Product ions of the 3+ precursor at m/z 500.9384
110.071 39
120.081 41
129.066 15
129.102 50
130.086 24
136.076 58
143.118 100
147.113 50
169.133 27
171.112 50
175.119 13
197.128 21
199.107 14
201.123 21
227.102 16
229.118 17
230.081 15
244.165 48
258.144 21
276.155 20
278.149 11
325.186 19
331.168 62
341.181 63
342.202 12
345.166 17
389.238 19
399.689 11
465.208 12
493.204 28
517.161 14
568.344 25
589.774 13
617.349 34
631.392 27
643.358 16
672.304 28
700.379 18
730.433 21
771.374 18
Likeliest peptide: TNDRGQVLDLLEK
Estimated confidence: confident
PTMs: none
Molecular formula: C63H109N19O23
Monoisotopic mass: 1499.7944 Da
Precursor error: -0.7 ppm
Backbone bonds with an ion: 8 of 12
From protein: GTPase IMAP family member 7-like (LOC115578034, A0A671XGK6)
Protein positions: 189-201
Peak annotations:
y1-H2O: 129.10
y1: 147.11
y5: 617.35
b6: 672.30
y1-NH3: 130.09
y2-H2O: 258.14
y6: 730.43
y2: 276.16
y3: 389.24
y12++: 700.38
b7: 771.37
y11++: 643.36
internal-LDL: 342.20

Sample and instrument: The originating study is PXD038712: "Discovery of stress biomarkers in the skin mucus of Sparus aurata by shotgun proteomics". The biological material was derived from Sparus aurata. Sample details: material: skin mucus; treatment: hypoxia. Enzymatic digestion was performed using trypsin. Note that the instrument was Q Exactive.